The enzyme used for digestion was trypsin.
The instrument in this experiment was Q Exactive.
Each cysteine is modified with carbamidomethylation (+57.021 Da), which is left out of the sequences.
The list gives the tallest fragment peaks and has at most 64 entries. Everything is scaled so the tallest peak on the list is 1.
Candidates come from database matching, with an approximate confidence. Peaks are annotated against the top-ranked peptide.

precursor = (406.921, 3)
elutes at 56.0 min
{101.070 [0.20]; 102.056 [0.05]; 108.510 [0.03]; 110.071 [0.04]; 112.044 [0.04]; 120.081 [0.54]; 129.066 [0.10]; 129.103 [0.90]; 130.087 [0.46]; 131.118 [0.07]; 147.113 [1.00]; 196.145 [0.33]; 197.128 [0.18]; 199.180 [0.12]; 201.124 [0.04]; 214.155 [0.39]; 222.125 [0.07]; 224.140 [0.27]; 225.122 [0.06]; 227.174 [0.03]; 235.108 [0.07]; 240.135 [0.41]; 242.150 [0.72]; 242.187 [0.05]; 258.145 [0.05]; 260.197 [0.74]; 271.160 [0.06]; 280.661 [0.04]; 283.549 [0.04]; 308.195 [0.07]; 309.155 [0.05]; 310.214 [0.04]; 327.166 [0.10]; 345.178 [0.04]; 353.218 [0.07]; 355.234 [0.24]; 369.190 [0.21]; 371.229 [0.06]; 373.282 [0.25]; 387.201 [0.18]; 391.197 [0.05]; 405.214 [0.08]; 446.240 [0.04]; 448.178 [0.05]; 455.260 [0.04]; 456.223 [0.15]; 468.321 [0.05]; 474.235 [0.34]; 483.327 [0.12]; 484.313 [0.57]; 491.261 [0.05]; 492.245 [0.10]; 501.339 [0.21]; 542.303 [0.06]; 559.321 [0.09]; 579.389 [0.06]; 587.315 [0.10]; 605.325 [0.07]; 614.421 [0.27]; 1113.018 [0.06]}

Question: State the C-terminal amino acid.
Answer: The residue is lysine (K).

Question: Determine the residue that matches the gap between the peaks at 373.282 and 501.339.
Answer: The observed gap, 128.057, agrees with the residue mass of glutamine (Q), 128.059.

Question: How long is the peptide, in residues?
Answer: It has 10 residues.

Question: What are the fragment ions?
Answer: 101.07 = imm. Q; 102.06 = a1; 120.08 = imm. F; 129.10 = y1-H2O; 130.09 = y1-NH3; 147.11 = y1; 199.18 = int. IL-CO; 201.12 = int. SI; 214.16 = int. LQ-CO; 227.17 = int. IL; 235.11 = int. FS; 240.14 = b2-H2O; 242.15 = int. LQ; 242.19 = y2-H2O; 258.15 = b2; 260.20 = y2; 355.23 = int. ILQ; 373.28 = y3; 387.20 = b3-H2O; 405.21 = b3; 468.32 = int. ILQI; 474.24 = b4-H2O; 483.33 = y4-H2O; 484.31 = y4-NH3; 492.25 = b4; 501.34 = y4; 587.32 = b5-H2O; 605.33 = b5; 614.42 = y5

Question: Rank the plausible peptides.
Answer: {"EKFSILQILK": 0.99}

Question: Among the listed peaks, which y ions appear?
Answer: y1, y2, y3, y4 and y5.

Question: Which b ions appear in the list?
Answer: b2, b3, b4 and b5.

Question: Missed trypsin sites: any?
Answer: Cleavage was missed after K2, for a total of 1.

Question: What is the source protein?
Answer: Nucleoside transporter/FeoB GTPase Gate domain-containing protein (TPE_2781, S6A2C5, Treponema pedis), residues 7 to 16.